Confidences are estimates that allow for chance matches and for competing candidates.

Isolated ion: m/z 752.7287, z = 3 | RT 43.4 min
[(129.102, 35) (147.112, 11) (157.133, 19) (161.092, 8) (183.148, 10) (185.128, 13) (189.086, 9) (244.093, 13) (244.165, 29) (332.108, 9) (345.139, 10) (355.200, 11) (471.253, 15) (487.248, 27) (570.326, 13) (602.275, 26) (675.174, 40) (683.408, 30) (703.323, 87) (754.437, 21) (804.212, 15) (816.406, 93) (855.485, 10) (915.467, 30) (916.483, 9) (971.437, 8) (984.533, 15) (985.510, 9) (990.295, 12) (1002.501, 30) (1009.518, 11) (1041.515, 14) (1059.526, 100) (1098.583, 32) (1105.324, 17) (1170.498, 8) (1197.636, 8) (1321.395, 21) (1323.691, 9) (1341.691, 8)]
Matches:
1. AKDGVVLATENVGSVLTDDQPK, high, 99%
PTMs: none
Formula: C96H162N26O36
Calculated mass: 2255.1645 Da
Error: -0.1 ppm
Source protein: Proteasome subunit alpha type-2 (pas-2, Q27488)
Protein positions: 39-60
Protein's organism: Caenorhabditis elegans
Precursor neutral mass: 2255.164 Da
Order not shown by the fragments: A1-V5, D19-Q20
Annotation: 129.102 [y1-H2O], 147.112 [y1], 157.133 [internal-LA-CO], 185.128 [internal-LA], 244.093 [internal-EN], 244.165 [y2], 332.108 [internal-TDD], 345.139 [internal-TEN], 355.200 [y3-NH3], 471.253 [b5], 487.248 [y4], 570.326 [b6], 602.275 [y5], 683.408 [b7], 703.323 [y6], 754.437 [b8], 816.406 [y7], 855.485 [b9], 915.467 [y8], 984.533 [b10], 1002.501 [y9], 1041.515 [y10-H2O], 1059.526 [y10], 1098.583 [b11], 1197.636 [b12], 1323.691 [b14-H2O], 1341.691 [b14]

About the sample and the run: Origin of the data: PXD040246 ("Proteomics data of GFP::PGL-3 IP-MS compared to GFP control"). The sample was prepared from Caenorhabditis elegans. Sample details: material: embryos; treatment: heat stress (26 °C); extract: GFP-Trap immunoprecipitation. Protein digestion was performed with trypsin. The spectra come from Orbitrap Exploris 480, and fragmentation was by HCD.